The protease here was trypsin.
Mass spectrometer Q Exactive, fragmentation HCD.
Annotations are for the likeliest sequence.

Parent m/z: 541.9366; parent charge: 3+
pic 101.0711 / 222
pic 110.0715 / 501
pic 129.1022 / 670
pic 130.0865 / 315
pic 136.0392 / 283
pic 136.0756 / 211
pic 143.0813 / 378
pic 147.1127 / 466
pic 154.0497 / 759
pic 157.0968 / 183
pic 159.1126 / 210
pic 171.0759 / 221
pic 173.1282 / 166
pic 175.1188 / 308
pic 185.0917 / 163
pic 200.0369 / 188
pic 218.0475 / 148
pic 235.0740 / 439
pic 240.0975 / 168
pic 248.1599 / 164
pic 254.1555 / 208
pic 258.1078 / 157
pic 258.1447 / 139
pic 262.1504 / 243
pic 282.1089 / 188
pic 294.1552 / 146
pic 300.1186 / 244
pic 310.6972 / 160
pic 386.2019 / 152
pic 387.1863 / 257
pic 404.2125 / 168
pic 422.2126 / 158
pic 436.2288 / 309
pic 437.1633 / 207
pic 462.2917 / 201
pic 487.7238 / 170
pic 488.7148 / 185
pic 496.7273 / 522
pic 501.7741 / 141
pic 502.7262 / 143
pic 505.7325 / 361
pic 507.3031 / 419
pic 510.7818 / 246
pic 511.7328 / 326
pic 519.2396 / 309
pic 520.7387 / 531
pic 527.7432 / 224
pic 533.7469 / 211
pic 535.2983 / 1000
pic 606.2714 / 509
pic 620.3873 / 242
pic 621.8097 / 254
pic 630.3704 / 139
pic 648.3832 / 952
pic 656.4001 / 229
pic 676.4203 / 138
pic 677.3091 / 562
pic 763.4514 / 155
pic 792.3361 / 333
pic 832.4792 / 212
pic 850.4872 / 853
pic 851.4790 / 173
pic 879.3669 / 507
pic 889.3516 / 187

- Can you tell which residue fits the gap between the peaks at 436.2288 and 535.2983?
  The difference is 99.0695, which corresponds to valine (V), residue mass 99.0684.

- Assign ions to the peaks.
  y1+ 147.1127, y3+ 404.2125, y4+ 519.2396, y5+ 606.2714, y6+ 677.3091, y7+ 792.3361, y8+ 879.3669, y9++ 488.7148, b5+ 436.2288, b6+ 535.2983, b7+ 648.3832, y1-H2O+ 129.1022, y1-NH3+ 130.0865, y2-H2O+ 258.1447, y3-H2O+ 386.2019, y3-NH3+ 387.1863, b7-H2O+ 630.3704, a6+ 507.3031, a7+ 620.3873, int. PSD-H2O 282.1089, int. HGV 294.1552, int. PSD 300.1186, imm Q 101.0711, imm H 110.0715

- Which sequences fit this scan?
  {"LGAHGVLPSDASDQEK": 0.99}

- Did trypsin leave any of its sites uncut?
  There are none.

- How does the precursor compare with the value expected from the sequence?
  Against the calculated m/z of 541.9373, the error is -1.3 ppm.

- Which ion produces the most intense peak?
  The annotation at m/z 535.2983 is b6+, which stands for the first 6 residues (LGAHGV), charge 1+.

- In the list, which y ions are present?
  y1, y3, y4, y5, y6, y7, y8 and y9.